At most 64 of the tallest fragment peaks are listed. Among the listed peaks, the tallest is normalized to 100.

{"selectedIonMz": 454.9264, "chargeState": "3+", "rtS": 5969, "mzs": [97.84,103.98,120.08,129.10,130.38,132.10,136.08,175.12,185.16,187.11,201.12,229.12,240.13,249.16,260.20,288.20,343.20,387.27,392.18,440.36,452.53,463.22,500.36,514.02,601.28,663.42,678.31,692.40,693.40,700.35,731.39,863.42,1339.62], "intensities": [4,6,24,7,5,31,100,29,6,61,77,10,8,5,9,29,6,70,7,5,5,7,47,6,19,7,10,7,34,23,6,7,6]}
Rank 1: DLEKDVYLVIR (very high, 99%)
Formula: C62H103N15O19; Precursor error: +1.4 ppm; Protein: Antigen peptide transporter 2 (Tap2, P36371); Position in protein: 369-379; Organism: Mus musculus; Observed mass: 1361.757 Da; Residues whose order the peaks leave open: D1-L2, E3-D5
Fragment annotation: 136.08 = Imm-Y; 175.12 = y1; 201.12 = a2; 229.12 = b2; 288.20 = y2; 343.20 = int. KDV; 387.27 = y3; 500.36 = y4; 601.28 = b5; 663.42 = y5; 700.35 = b6; 863.42 = b7

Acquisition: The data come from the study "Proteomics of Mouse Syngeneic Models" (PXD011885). Organism of origin: Mus musculus. Recorded for this sample: strain: EMT6; tumor type: breast cancer; extract: membrane-enriched fraction. Enzyme used for proteolysis: trypsin. Fragmentation: HCD; instrument: Q Exactive.